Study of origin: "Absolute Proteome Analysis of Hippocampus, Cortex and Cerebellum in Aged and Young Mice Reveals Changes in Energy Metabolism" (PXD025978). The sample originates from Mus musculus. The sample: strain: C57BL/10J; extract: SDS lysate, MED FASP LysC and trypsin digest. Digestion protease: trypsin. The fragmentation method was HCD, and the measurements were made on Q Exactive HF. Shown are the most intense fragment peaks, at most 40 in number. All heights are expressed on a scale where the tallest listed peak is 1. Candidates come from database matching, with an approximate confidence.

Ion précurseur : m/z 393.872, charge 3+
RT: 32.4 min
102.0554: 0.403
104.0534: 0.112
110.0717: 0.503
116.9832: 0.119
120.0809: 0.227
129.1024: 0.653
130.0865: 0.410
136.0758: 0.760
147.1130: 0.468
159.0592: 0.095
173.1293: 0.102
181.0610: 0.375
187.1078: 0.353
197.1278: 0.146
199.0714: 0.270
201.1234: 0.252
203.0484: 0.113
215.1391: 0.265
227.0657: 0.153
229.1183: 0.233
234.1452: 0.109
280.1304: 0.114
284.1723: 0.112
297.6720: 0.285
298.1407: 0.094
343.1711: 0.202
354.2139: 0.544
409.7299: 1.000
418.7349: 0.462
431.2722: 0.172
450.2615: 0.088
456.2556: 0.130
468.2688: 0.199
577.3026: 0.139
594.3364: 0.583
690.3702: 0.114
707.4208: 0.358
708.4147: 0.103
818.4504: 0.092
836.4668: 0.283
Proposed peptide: EDVELYRQK [0.99]
Chemical formula: C51H82N14O18
Monoisotopic mass: 1178.5932 Da
Intensity explained: 65%
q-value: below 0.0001
Source protein: Apolipoprotein A-I (Apoa1, Q00623)
Organism: Mus musculus
Precursor neutral mass: 1178.594 Da
Order taken from the database: E1-D2, R7-Q8
Fragment matches: y1 +K (147.11), y3 +RQ (431.27), y4 +Y (594.34), y4 2+ (297.67), y5 +L (707.42), y5 2+ (354.21), y6 +E (836.47), y6 2+ (418.73), y7 2+ +V (468.27), y1-H2O (129.10), y1-NH3 (130.09), y6-H2O (818.45), y6-H2O 2+ (409.73), b2-H2O (227.07), a1 (102.06), internal-VE-CO (201.12), internal-VE (229.12), imm Y (136.08)